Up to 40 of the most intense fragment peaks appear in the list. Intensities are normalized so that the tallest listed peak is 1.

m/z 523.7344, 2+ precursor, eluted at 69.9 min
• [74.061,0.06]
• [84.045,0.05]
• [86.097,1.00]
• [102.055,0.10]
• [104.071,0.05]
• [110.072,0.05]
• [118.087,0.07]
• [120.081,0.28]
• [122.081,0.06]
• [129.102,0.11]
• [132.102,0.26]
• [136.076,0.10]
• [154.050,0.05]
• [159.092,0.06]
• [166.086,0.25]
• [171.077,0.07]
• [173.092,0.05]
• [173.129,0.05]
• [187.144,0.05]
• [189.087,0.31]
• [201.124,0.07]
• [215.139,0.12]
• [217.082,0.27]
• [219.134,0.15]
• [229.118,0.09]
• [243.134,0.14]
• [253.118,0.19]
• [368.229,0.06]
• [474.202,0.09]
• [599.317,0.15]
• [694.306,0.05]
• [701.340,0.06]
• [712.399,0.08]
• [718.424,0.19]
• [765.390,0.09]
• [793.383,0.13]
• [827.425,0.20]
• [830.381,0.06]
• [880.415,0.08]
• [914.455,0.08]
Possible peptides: {"SEEWM(ox)HVL": "98%"}
Molecular formula: C46H67N11O15S
Mass error: +0.3 ppm
Bond coverage: 4 of 7
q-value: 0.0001
Source protein: COMM domain-containing protein 8 (COMMD8, Q9NX08)
Location: 48-55
Protein's organism: Homo sapiens
Measured neutral mass: 1045.454 Da
Peak identities: L/I immonium at 86.10; a2 at 189.09; b2 at 217.08; y1 at 132.10; E immonium at 102.06; y6 at 830.38; W immonium at 159.09; y3 at 368.23; y5 at 701.34; E-H2O immonium at 84.05; H immonium at 110.07

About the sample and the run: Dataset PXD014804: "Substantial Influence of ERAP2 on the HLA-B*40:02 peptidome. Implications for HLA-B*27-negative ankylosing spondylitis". Source species: Homo sapiens. No protease was used to prepare these peptides. Instrument: Q Exactive (fragmentation by HCD).